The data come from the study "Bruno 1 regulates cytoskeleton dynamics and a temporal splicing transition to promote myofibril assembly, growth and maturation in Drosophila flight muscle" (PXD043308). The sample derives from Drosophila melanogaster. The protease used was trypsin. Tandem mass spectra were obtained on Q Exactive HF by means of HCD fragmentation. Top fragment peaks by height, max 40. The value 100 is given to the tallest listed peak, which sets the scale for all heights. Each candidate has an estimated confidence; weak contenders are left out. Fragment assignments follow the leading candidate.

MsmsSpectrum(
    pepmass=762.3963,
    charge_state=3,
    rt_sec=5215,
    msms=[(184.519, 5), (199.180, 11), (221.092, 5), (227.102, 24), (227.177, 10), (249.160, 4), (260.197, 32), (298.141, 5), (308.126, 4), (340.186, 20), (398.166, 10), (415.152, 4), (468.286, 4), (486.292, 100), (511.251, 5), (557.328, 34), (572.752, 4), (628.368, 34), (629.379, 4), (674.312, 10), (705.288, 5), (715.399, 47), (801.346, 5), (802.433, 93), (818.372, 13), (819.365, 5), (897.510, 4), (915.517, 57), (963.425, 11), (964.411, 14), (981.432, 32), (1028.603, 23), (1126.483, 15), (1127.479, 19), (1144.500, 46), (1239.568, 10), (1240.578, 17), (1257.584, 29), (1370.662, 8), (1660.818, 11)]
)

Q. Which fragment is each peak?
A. y(2) = 260.197, y(4) = 486.292, y(5) = 557.328, y(6) = 628.368, y(7) = 715.399, y(8) = 802.433, y(9) = 915.517, y(10) = 1028.603, b(2) = 221.092, b(3) = 308.126, b(7) = 705.288, b(8) = 818.372, b(9) = 981.432, b(10) = 1144.500, b(11) = 1257.584, b(12) = 1370.662, y(4)-H2O = 468.286, y(9)-H2O = 897.510, b(8)-NH3 = 801.346, b(9)-H2O = 963.425, b(9)-NH3 = 964.411, b(10)-H2O = 1126.483, b(10)-NH3 = 1127.479, b(11)-H2O = 1239.568, internal LI-CO = 199.180, internal PE = 227.102, internal LI = 227.177, internal APE = 298.141, internal PEL = 340.186, internal PAND = 398.166, internal PANDL = 511.251, internal PANDLY = 674.312

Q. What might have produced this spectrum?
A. YGSPANDLYYLILSSAAPELK
Est. probability: 99%
Alternative assignments: none